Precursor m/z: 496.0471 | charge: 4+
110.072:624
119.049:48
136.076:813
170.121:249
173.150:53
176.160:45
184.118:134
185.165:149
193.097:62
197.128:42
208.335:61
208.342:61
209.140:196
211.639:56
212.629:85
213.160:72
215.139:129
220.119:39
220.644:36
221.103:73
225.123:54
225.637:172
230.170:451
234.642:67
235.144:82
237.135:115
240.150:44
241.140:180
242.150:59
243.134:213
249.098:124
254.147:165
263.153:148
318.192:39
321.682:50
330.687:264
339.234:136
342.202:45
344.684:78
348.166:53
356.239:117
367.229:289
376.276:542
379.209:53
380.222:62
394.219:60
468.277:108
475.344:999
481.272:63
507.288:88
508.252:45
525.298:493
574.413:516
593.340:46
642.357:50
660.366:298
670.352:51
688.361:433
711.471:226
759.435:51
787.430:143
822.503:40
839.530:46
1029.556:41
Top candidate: [TMT6plex]-HTGYVIELQHVVK[TMT6plex]
How sure: 0.99
Lower-ranked matches: none
PTMs: a TMT 6/10/11-plex tag on the N-terminus and a TMT 6/10/11-plex tag on K13 | Chemical formula: C86[13C]8H151N21[15N]2O23 | Calculated monoisotopic mass: 1980.1562 Da | Intensity explained: 81% | Backbone bonds with an ion: 11 of 12 | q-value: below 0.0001 | Observed mass: 1980.159 Da | Residues whose order the peaks leave open: I6-E7
What each peak is: y1 = 376.276, y2 = 475.344, y3 = 574.413, y4 = 711.471, y4 2+ = 356.239, y5 = 839.530, b1 = 367.229, b1 2+ = 184.118, b2 = 468.277, b2 2+ = 234.642, b3 = 525.298, b3 2+ = 263.153, b4 = 688.361, b4 2+ = 344.684, b5 = 787.430, b5 2+ = 394.219, b7 = 1029.556, y5-NH3 = 822.503, b2-H2O 2+ = 225.637, b3-H2O = 507.288, b3-H2O 2+ = 254.147, b4-H2O = 670.352, a1 = 339.234, a4 = 660.366, a5 = 759.435, internal VI-CO = 185.165, internal HV-CO = 209.140, internal VI = 213.160, internal IE-CO = 215.139, internal IE-H2O = 225.123, internal HV = 237.135, internal LQ = 242.150, internal IE = 243.134, internal VIE = 342.202, internal LQH = 379.209, internal ELQH = 508.252, imm(H) = 110.072, imm(Y) = 136.076, cleaved tag = 230.170

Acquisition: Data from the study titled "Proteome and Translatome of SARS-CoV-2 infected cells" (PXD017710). Species of origin: Homo sapiens. The sample: run type: fraction series; material: cells; fraction: 6. Digestion: trypsin. Instrument: Q Exactive HF, HCD.